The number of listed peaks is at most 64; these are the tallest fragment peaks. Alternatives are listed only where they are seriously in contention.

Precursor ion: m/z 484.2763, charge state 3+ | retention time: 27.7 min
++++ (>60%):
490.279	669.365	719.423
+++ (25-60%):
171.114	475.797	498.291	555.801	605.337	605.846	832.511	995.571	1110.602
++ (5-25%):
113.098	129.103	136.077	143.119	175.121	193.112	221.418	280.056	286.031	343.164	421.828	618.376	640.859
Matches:
* LGAVDYITKPFAR	99%
Modifications: none
Calculated monoisotopic mass: 1449.7980 Da
Cleavages seen: 10 of 12
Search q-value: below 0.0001
Protein match: Histidine kinase (C3Y92_01660, A0A4P6HGZ4)
Residues: 109-121
Residues whose order the peaks leave open: P10-A12
Explained peaks: 719.423: y6 | 669.365: y12++ | 490.279: y4 | 171.114: b2 | 832.511: y7 | 498.291: y8++ | 1110.602: y9 | 605.337: y10++ | 995.571: y8 | 555.801: y9++ | 640.859: y11++ | 136.077: immonium Y | 343.164: internal GAVD | 143.119: a2 | 618.376: y5 | 175.121: y1

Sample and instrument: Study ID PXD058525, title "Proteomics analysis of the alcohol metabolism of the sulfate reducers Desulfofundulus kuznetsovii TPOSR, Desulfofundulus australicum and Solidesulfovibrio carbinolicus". Recorded for this sample: material: cells; genotype: wild type; treatment: electron donor: ethanol; dose: 20 mM; medium: sulfate basal medium with cobalt and vitamin B12; time: mid-exponential phase. Proteins were proteolysed with trypsin. The fragmentation method was HCD, and the measurements were made on Orbitrap Exploris 480.